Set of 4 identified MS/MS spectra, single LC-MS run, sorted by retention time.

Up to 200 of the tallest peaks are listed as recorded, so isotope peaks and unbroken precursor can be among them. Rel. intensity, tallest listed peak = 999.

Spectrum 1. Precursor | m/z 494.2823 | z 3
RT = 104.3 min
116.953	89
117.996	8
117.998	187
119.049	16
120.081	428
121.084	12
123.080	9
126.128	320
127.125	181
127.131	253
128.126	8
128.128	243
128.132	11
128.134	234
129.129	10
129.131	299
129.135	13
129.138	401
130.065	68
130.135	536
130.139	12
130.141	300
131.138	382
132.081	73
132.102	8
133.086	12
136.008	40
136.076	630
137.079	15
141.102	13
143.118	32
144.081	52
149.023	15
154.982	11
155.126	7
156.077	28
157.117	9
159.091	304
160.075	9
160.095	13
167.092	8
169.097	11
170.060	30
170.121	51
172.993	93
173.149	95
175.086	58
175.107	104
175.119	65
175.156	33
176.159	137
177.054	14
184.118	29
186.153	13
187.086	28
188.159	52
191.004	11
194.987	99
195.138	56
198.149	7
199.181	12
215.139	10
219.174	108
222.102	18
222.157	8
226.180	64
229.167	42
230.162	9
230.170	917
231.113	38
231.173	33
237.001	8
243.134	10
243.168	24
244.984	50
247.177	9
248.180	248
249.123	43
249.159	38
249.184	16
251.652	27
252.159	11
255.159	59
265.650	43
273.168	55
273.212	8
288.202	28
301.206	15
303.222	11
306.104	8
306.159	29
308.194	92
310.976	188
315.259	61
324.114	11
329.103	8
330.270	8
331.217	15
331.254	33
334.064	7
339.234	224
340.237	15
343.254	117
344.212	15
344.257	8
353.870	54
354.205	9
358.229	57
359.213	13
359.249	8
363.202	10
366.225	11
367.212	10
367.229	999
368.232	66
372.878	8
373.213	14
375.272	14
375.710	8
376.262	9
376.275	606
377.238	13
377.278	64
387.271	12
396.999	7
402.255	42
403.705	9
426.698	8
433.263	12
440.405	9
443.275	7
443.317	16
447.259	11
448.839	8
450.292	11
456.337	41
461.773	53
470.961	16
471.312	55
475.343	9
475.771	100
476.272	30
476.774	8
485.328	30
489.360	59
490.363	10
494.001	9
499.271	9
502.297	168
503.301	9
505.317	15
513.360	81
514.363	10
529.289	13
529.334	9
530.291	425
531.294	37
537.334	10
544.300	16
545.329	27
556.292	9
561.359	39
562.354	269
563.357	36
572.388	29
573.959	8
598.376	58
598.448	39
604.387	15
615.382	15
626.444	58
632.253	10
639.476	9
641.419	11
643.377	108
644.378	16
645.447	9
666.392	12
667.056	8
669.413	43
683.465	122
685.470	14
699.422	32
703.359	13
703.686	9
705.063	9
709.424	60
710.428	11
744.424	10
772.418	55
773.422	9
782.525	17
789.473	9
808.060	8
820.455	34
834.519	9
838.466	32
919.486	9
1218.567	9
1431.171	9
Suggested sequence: [TMT6plex]-HYIEFWK[TMT6plex] (98%)
Modified residues: a TMT 6/10/11-plex tag on the N-terminus and a TMT 6/10/11-plex tag on K7
Monoisotopic mass: 1479.8280 Da
Share of listed intensity explained: 66%
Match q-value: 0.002
Measured neutral mass: 1479.825 Da
Residues whose order the peaks leave open: none
Ions assigned: 367.229 -> b1, 230.170 -> cleaved tag, 136.076 -> Imm-Y, 376.275 -> y1, 130.135 -> reporter, 120.081 -> Imm-F, 530.291 -> b2, 129.138 -> reporter, 131.138 -> reporter, 126.128 -> reporter, 159.091 -> Imm-W, 130.141 -> reporter, 129.131 -> reporter, 562.354 -> y2, 127.131 -> reporter, 128.128 -> reporter, 128.134 -> reporter, 339.234 -> a1, 127.125 -> reporter, 502.297 -> a2, 643.377 -> b3, 368.232 -> b1 isotope, 377.278 -> y1 isotope, 709.424 -> y3, 273.168 -> y2-NH3++, 772.418 -> b4, 265.650 -> b2++, 531.294 -> b2 isotope, 563.357 -> y2 isotope, 820.455 -> y4-H2O, 231.173 -> cleaved tag isotope, 838.466 -> y4, 184.118 -> b1++, 545.329 -> y2-NH3, 644.378 -> b3 isotope, 340.237 -> a1 isotope, 615.382 -> a3, 137.079 -> Imm-Y isotope, 129.135 -> reporter, 160.095 -> Imm-W isotope, 121.084 -> Imm-F isotope, 130.139 -> reporter, 710.428 -> y3 isotope, 128.132 -> reporter, 744.424 -> a4, 215.139 -> internal IE-CO, 129.129 -> reporter, 243.134 -> internal IE, 919.486 -> b5, 773.422 -> b4 isotope, 503.301 -> a2 isotope, 359.249 -> y1-NH3, 128.126 -> reporter

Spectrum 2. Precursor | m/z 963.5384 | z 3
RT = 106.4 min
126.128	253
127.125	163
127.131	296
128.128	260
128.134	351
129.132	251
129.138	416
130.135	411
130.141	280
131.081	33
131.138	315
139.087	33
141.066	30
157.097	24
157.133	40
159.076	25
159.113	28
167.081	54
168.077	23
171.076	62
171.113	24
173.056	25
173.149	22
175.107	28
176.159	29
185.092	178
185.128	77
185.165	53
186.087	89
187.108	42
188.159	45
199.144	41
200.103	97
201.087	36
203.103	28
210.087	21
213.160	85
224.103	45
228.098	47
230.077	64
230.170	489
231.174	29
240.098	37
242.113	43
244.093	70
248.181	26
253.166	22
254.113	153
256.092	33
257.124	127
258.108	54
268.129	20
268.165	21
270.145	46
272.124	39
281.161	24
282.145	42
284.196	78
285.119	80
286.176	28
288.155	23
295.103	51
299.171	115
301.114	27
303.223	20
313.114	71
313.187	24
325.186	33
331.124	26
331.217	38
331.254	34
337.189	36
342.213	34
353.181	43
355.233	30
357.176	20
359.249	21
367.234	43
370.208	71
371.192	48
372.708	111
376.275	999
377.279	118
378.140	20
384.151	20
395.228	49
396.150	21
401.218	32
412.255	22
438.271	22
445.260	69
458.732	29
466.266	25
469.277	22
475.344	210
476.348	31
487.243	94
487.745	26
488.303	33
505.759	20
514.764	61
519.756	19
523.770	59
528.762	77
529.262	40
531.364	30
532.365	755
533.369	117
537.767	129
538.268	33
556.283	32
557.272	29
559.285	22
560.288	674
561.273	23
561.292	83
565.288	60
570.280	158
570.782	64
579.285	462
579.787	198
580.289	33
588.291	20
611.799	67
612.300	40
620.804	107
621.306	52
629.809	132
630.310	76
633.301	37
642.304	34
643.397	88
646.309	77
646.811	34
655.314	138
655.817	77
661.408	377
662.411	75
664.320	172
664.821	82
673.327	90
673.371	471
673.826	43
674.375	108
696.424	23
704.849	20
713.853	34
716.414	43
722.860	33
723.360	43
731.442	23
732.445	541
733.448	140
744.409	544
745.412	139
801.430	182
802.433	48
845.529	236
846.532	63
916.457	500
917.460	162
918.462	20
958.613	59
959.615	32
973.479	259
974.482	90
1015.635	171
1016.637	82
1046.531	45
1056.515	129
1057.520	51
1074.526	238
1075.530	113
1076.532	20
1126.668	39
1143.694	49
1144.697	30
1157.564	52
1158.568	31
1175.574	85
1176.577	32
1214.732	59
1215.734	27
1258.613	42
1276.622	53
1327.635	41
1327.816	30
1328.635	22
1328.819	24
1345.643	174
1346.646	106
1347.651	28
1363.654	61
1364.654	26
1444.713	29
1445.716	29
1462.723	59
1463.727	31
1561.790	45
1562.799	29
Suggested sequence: [TMT6plex]-TNDLAGDGTTTSVVLAQGLIAEGVK[TMT6plex] (99%)
Modified residues: a TMT 6/10/11-plex tag on the N-terminus and a TMT 6/10/11-plex tag on K25
Monoisotopic mass: 2887.5908 Da
Share of listed intensity explained: 76%
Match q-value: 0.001
Measured neutral mass: 2887.593 Da
Residues whose order the peaks leave open: none
Ions assigned: 376.275 -> y1, 532.365 -> y3, 560.288 -> b3, 744.409 -> b5, 732.445 -> y5, 916.457 -> b7, 230.170 -> cleaved tag, 673.371 -> b4, 129.138 -> reporter, 130.135 -> reporter, 661.408 -> y4, 128.134 -> reporter, 131.138 -> reporter, 127.131 -> reporter, 130.141 -> reporter, 128.128 -> reporter, 973.479 -> b8, 126.128 -> reporter, 129.132 -> reporter, 1074.526 -> b9, 845.529 -> y6, 475.344 -> y2, 801.430 -> b6, 185.092 -> internal TT-H2O, 1345.643 -> b12-H2O, 1015.635 -> y8, 127.125 -> reporter, 917.460 -> b7 isotope, 733.448 -> y5 isotope, 745.412 -> b5 isotope, 1056.515 -> b9-H2O, 257.124 -> internal AQG, 377.279 -> y1 isotope, 533.369 -> y3 isotope, 299.171 -> internal QGL, 1075.530 -> b9 isotope, 674.375 -> b4 isotope, 1346.646 -> b12-H2O isotope, 200.103 -> internal AQ, 974.482 -> b8 isotope, 186.087 -> internal QG, 643.397 -> y4-H2O, 213.160 -> internal VL, 1175.574 -> b10, 561.292 -> b3 isotope, 1016.637 -> y8 isotope, 284.196 -> internal VLA, 185.128 -> internal LA, 662.411 -> y4 isotope, 370.208 -> internal LAQG, 244.093 -> internal AGD, 445.260 -> b2, 230.077 -> internal ND, 846.532 -> y6 isotope, 1363.654 -> b12, 1214.732 -> y10, 1462.723 -> b13, 958.613 -> y7, 258.108 -> internal AEG, 185.165 -> internal VL-CO, 1276.622 -> b11, 1157.564 -> b10-H2O, 1057.520 -> b9-H2O isotope, 1143.694 -> y9, 802.433 -> b6 isotope, 371.192 -> internal IAEG, 270.145 -> internal TSV-H2O, 1561.790 -> b14, 1046.531 -> a9, 716.414 -> a5, 187.108 -> internal SV, 1258.613 -> b11-H2O, 199.144 -> internal VV, 157.133 -> internal LA-CO, 1126.668 -> y9-NH3, 331.217 -> b1, 240.098 -> internal AEG-H2O, 201.087 -> internal AE, 131.081 -> internal GT-CO, 959.615 -> y7 isotope, 1176.577 -> b10 isotope, 1158.568 -> b10-H2O isotope, 476.348 -> y2 isotope, 1463.727 -> b13 isotope, 141.066 -> internal GT-H2O, 1327.816 -> y11, 1144.697 -> y9 isotope, 355.233 -> internal GLIA, 1562.799 -> b14 isotope, 1444.713 -> b13-H2O, 1445.716 -> b13-H2O isotope, 231.174 -> cleaved tag isotope, 159.113 -> internal SV-CO, 286.176 -> internal SVV, 1347.651 -> b12-H2O 2nd isotope, 175.107 -> internal TT-CO, 203.103 -> internal TT, 301.114 -> internal AGDG, 1215.734 -> y10 isotope, 331.124 -> internal GDGT, 1364.654 -> b12 isotope, 173.056 -> internal GD, 159.076 -> internal GT, 171.113 -> internal GL, 313.187 -> internal LAQ, 157.097 -> internal GV, 1328.819 -> y11 isotope, 288.155 -> internal TSV, 412.255 -> internal VLAQ, 268.165 -> internal SVV-H2O, 359.249 -> y1-NH3, 918.462 -> b7 2nd isotope, 357.176 -> internal DLAG, 303.223 -> a1, 1076.532 -> b9 2nd isotope

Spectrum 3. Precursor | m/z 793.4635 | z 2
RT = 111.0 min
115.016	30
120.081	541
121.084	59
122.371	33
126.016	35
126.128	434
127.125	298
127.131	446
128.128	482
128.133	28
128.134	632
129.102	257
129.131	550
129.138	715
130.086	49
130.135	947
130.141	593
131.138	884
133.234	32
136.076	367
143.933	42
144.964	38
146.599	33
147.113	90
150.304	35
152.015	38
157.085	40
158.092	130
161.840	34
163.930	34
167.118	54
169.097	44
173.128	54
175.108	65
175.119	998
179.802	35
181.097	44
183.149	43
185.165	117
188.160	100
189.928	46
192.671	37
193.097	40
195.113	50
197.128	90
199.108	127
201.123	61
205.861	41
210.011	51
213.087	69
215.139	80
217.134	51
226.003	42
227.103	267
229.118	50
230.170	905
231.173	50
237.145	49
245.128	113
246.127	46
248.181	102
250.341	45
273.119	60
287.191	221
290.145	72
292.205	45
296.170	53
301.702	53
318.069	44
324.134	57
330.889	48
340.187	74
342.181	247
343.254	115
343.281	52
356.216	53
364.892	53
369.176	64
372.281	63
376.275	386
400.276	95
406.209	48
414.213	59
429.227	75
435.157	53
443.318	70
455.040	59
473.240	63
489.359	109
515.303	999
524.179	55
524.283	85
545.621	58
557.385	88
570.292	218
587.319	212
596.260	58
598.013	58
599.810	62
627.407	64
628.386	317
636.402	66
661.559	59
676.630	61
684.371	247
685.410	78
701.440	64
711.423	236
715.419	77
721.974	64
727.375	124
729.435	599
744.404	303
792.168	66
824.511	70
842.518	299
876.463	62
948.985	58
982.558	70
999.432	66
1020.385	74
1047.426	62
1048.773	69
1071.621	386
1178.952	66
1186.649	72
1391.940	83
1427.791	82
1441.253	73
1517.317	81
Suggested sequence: [TMT6plex]-GLDLTIPPFIDR (99%)
Modified residues: a TMT 6/10/11-plex tag on the N-terminus
Monoisotopic mass: 1584.9078 Da
Share of listed intensity explained: 68%
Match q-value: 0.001
Measured neutral mass: 1584.912 Da
Residues whose order the peaks leave open: P7-I10
Ions assigned: 515.303 -> b3, 175.119 -> y1, 130.135 -> reporter, 230.170 -> cleaved tag, 131.138 -> reporter, 129.138 -> reporter, 128.134 -> reporter, 729.435 -> b5, 130.141 -> reporter, 129.131 -> reporter, 120.081 -> Imm-F, 128.128 -> reporter, 127.131 -> reporter, 126.128 -> reporter, 1071.621 -> y9, 628.386 -> b4, 744.404 -> y6, 842.518 -> b6, 127.125 -> reporter, 342.181 -> internal PPF, 711.423 -> b5-H2O, 287.191 -> b1, 570.292 -> internal PPFID, 158.092 -> y1-NH3, 727.375 -> y6-NH3, 245.128 -> internal PF, 400.276 -> b2, 197.128 -> internal LT-H2O, 215.139 -> internal LT, 1186.649 -> y10, 290.145 -> y2, 824.511 -> b6-H2O, 701.440 -> a5, 473.240 -> internal PFID, 372.281 -> a2, 201.123 -> internal LD-CO, 273.119 -> y2-NH3, 121.084 -> Imm-F isotope, 167.118 -> internal PP-CO, 217.134 -> internal PF-CO, 231.173 -> cleaved tag isotope, 229.118 -> internal LD, 195.113 -> internal PP, 128.133 -> reporter

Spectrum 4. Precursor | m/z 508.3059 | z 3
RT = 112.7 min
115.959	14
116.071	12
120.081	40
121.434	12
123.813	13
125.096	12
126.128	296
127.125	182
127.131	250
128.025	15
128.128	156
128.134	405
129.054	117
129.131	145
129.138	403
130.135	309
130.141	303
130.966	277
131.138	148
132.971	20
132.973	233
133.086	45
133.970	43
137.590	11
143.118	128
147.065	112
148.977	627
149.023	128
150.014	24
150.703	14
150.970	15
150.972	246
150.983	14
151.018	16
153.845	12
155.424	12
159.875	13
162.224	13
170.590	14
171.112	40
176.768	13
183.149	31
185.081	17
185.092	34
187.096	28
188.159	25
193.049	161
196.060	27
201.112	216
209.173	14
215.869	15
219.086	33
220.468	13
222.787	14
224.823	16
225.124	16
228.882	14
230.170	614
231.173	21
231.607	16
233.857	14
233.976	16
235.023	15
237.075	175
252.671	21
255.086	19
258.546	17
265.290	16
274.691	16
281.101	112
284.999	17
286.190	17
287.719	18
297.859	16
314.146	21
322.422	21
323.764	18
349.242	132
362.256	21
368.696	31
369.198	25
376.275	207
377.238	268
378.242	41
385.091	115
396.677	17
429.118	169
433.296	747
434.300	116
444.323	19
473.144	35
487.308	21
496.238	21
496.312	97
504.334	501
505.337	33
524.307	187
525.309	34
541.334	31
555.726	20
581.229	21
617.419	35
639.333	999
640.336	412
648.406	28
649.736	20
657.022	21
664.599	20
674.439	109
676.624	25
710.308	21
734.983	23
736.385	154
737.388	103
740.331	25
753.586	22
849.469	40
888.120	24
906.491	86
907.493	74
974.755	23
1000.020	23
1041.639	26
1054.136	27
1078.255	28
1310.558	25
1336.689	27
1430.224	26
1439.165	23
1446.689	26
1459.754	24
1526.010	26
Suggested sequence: [TMT6plex]-FFDPLGLAGK[TMT6plex] (99%)
Modified residues: a TMT 6/10/11-plex tag on the N-terminus and a TMT 6/10/11-plex tag on K10
Monoisotopic mass: 1521.8961 Da
Share of listed intensity explained: 64%
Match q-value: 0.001
Measured neutral mass: 1521.896 Da
Residues whose order the peaks leave open: none
Ions assigned: 639.333 -> b3, 433.296 -> y2, 230.170 -> cleaved tag, 504.334 -> y3, 640.336 -> b3 isotope, 128.134 -> reporter, 129.138 -> reporter, 130.135 -> reporter, 130.141 -> reporter, 126.128 -> reporter, 377.238 -> b1, 127.131 -> reporter, 376.275 -> y1, 524.307 -> b2, 127.125 -> reporter, 128.128 -> reporter, 736.385 -> b4, 131.138 -> reporter, 129.131 -> reporter, 349.242 -> a1, 143.118 -> internal LG-CO, 434.300 -> y2 isotope, 674.439 -> y5, 737.388 -> b4 isotope, 496.312 -> a2, 906.491 -> b6, 907.493 -> b6 isotope, 378.242 -> b1 isotope, 120.081 -> Imm-F, 849.469 -> b5, 171.112 -> internal LG, 617.419 -> y4, 525.309 -> b2 isotope, 505.337 -> y3 isotope, 487.308 -> y3-NH3, 252.671 -> y3++, 231.173 -> cleaved tag isotope

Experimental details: The digestion used trypsin. The instrument in this experiment was Q Exactive; ions were fragmented by HCD.